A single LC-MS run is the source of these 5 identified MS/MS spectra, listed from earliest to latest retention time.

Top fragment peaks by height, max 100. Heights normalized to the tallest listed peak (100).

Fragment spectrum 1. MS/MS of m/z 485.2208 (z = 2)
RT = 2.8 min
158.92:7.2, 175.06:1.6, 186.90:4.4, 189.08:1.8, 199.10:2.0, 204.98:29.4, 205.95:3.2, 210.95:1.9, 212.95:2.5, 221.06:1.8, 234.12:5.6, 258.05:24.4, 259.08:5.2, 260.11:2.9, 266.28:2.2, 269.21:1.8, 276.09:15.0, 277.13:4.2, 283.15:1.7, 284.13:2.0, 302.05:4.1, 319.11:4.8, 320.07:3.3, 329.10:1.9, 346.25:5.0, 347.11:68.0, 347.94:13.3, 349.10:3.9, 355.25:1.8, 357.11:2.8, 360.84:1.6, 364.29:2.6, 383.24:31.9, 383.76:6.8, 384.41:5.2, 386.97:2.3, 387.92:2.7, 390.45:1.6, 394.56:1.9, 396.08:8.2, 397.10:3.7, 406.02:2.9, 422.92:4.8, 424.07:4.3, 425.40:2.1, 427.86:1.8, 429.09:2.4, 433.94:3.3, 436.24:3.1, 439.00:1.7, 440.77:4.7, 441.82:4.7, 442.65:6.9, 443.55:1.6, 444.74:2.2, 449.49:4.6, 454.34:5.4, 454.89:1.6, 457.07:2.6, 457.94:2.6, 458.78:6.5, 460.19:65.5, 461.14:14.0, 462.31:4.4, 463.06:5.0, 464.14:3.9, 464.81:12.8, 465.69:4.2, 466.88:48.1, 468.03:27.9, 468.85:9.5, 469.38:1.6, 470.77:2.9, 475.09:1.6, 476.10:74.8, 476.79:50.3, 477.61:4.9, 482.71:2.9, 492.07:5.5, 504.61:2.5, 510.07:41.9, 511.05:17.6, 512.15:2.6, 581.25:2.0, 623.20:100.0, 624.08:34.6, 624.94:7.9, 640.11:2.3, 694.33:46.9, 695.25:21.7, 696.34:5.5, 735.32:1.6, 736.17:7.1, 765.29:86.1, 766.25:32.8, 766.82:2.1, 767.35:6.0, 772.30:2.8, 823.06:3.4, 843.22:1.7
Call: CTAAYPESK (prob. 0.99)
Backbone bonds with an ion: 5 of 8 | Measured neutral mass: 968.427 Da
Fragment ions: 186.90 b2-H2O, 204.98 b2, 234.12 y2, 258.05 b3-H2O, 276.09 b3, 347.11 b4, 383.24 y7^2+, 460.19 y4, 461.14 y4 M+1, 476.10 prec-H2O^2+, 492.07 b5-H2O, 510.07 b5, 511.05 b5 M+1, 623.20 y5, 624.08 y5 M+1, 694.33 y6, 695.25 y6 M+1, 736.17 b7, 765.29 y7, 766.25 y7 M+1

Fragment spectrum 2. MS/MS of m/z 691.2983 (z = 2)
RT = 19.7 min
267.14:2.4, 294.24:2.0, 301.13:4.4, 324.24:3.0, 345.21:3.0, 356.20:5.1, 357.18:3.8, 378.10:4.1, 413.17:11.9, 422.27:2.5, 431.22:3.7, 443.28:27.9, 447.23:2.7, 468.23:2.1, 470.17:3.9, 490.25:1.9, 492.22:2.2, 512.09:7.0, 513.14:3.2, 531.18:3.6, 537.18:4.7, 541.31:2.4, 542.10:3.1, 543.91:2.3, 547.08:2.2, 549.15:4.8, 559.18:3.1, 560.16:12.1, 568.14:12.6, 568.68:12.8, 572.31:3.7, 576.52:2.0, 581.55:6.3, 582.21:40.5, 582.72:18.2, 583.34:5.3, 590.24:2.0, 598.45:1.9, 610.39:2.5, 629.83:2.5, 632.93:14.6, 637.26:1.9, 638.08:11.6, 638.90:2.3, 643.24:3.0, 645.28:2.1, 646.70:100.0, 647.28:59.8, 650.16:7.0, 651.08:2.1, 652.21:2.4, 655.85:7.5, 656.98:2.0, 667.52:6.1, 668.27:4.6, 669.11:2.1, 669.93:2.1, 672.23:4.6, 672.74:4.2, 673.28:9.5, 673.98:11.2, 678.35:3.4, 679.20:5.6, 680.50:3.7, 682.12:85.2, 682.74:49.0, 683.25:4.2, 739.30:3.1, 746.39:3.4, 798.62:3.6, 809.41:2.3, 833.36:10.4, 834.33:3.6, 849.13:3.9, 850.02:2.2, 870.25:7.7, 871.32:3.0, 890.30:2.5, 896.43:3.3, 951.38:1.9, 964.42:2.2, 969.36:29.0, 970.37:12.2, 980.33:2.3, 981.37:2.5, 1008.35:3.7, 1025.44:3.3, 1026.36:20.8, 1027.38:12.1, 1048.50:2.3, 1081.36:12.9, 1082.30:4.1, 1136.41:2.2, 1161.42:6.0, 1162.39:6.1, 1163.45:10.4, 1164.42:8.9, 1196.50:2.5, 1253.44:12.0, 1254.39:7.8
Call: KGDTFSCMVGHEA (prob. 0.99)
Backbone bonds with an ion: 11 of 12 | Measured neutral mass: 1380.582 Da
Fragment ions: 301.13 b3, 356.20 y3, 413.17 y4, 531.18 b5-H2O, 549.15 b5, 582.21 b11^2+, 643.24 y6, 646.70 b12^2+, 682.12 prec-H2O^2+, 739.30 b7, 833.36 y8, 834.33 y8 M+1, 870.25 b8, 871.32 b8 M+1, 951.38 b9-H2O, 969.36 b9, 970.37 b9 M+1, 980.33 y9, 1008.35 b10-H2O, 1026.36 b10, 1027.38 b10 M+1, 1081.36 y10, 1082.30 y10 M+1, 1163.45 b11, 1164.42 b11 M+1, 1196.50 y11, 1253.44 y12, 1254.39 y12 M+1

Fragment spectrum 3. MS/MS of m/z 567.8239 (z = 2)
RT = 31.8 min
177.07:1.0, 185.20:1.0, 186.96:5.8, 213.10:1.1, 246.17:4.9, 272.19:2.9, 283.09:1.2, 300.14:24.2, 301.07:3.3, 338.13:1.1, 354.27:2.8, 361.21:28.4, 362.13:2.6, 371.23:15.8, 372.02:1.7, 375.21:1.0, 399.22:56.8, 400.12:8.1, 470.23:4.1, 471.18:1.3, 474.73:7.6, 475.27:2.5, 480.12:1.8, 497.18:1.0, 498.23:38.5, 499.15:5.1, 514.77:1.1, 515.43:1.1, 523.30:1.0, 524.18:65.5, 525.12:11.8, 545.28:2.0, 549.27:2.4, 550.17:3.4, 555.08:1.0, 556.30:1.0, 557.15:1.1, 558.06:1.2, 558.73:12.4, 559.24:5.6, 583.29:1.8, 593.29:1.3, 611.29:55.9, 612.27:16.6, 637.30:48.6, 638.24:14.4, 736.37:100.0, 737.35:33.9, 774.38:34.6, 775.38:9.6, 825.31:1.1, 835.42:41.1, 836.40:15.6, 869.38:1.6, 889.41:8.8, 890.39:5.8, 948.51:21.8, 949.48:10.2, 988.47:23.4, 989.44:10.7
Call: GELVVLYDVK (prob. 0.99)
Backbone bonds with an ion: 8 of 9 | Measured neutral mass: 1133.633 Da
Fragment ions: 186.96 b2, 246.17 y2, 272.19 a3, 300.14 b3, 361.21 y3, 362.13 y3 M+1, 371.23 a4, 399.22 b4, 400.12 b4 M+1, 470.23 a5, 474.73 y8^2+, 498.23 b5, 499.15 b5 M+1, 524.18 y4, 525.12 y4 M+1, 558.73 prec-H2O^2+, 611.29 b6, 612.27 b6 M+1, 637.30 y5, 638.24 y5 M+1, 736.37 y6, 737.35 y6 M+1, 774.38 b7, 775.38 b7 M+1, 835.42 y7, 836.40 y7 M+1, 889.41 b8, 890.39 b8 M+1, 948.51 y8, 949.48 y8 M+1, 988.47 b9, 989.44 b9 M+1

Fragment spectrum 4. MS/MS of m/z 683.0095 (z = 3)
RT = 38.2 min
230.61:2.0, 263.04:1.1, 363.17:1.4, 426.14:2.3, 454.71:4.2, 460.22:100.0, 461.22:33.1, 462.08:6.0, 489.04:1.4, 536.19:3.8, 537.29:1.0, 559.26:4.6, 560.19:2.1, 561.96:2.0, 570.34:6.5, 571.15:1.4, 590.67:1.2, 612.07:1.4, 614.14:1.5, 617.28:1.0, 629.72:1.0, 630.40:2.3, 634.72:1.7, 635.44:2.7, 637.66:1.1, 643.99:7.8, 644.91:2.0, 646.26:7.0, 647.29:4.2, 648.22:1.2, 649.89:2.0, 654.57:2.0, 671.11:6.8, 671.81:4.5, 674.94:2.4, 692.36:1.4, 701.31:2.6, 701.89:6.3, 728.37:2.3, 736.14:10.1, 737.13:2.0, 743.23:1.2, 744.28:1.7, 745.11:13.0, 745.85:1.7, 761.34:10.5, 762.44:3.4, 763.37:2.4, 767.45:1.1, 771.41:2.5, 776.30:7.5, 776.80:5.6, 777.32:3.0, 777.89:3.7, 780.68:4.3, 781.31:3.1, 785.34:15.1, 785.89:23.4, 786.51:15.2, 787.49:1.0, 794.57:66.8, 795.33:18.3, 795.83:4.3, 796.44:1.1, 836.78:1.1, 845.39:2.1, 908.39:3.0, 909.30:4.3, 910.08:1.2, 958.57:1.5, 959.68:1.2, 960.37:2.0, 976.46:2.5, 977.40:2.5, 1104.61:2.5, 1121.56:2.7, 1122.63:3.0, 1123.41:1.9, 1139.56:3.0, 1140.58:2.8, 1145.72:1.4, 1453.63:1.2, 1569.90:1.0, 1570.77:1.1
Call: ETEGPHVLLYFDSVPTSR (prob. 0.99)
Backbone bonds with an ion: 6 of 17 | Measured neutral mass: 2046.007 Da
Fragment ions: 454.71 y8^2+, 460.22 y4, 461.22 y4 M+1, 536.19 y9^2+, 559.26 y5, 560.19 y5 M+1, 570.34 b10^2+, 643.99 b11^2+, 646.26 y6, 701.31 b12^2+, 736.14 b13-H2O^2+, 745.11 b13^2+, 761.34 y7, 762.44 y7 M+1, 785.34 b14-H2O^2+, 794.57 b14^2+, 845.39 b8-H2O, 908.39 y8, 976.46 b9, 1121.56 b10-H2O, 1139.56 b10

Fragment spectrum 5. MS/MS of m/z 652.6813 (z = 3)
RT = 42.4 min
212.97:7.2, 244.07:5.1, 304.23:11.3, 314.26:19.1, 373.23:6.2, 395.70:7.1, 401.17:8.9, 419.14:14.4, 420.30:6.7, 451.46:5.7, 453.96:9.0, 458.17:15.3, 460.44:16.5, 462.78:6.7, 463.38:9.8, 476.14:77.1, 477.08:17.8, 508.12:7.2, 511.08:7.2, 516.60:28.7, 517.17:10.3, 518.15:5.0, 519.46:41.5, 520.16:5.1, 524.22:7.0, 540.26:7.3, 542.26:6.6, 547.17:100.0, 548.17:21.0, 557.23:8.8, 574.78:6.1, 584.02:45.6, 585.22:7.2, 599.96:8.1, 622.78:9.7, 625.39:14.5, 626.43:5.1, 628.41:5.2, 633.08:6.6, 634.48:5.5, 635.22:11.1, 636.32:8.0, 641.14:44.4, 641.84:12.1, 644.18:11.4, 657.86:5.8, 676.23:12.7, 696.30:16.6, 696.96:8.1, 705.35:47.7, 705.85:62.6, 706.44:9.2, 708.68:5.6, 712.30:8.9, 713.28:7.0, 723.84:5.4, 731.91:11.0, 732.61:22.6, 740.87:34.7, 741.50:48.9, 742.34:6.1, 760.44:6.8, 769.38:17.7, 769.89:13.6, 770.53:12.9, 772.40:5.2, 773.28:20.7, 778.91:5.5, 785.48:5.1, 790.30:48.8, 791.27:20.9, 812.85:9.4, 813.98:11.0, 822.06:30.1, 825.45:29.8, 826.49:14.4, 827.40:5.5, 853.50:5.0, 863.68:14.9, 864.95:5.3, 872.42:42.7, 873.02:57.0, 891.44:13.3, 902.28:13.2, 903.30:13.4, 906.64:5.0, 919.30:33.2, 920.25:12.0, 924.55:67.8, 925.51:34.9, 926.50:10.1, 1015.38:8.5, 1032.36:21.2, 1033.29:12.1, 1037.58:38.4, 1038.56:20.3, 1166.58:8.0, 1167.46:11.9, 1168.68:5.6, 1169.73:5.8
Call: IVTPLTSLVIENEAGDER (prob. 0.99)
Backbone bonds with an ion: 15 of 17 | Measured neutral mass: 1955.022 Da
Fragment ions: 212.97 b2, 304.23 y2, 314.26 b3, 395.70 y7^2+, 419.14 y3, 453.96 b9-H2O^2+, 458.17 y4-H2O, 462.78 b9^2+, 476.14 y4, 477.08 y4 M+1, 516.60 y9^2+, 519.46 b10^2+, 524.22 b5, 547.17 y5, 548.17 y5 M+1, 574.78 b11-H2O^2+, 584.02 b11^2+, 622.78 y11^2+, 625.39 b6, 626.43 b6 M+1, 641.14 b12^2+, 676.23 y6, 696.30 b13-H2O^2+, 705.85 b13^2+, 712.30 b7, 731.91 b14-H2O^2+, 740.87 b14^2+, 760.44 b15-H2O^2+, 769.38 b15^2+, 773.28 y7-NH3 or y14^2+, 790.30 y7, 791.27 y7 M+1, 822.06 y15^2+, 825.45 b8, 826.49 b8 M+1, 872.42 y16^2+, 891.44 b17^2+, 902.28 y8-NH3, 919.30 y8, 920.25 y8 M+1, 924.55 b9, 925.51 b9 M+1, 1015.38 y9-NH3, 1032.36 y9, 1033.29 y9 M+1, 1037.58 b10, 1038.56 b10 M+1, 1166.58 b11

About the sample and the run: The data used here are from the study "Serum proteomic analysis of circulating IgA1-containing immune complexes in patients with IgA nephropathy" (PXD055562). Taxon: Homo sapiens. The study asks which serum proteins travel with IgA1 in circulating immune complexes in IgA nephropathy. Serum IgA1 from patients and healthy controls was purified and separated by size exclusion chromatography into three molecular forms: immune complexes, polymeric IgA1 and monomeric IgA1. Each form was proteolytically digested and its proteome profiled by LC-MS. Experimental condition: material: blood serum; extract: monomeric IgA1 fraction. Digestion of the proteins employed trypsin. The instrument in this experiment was LTQ Orbitrap Velos. Fragment m/z values are accurate only to about 0.5.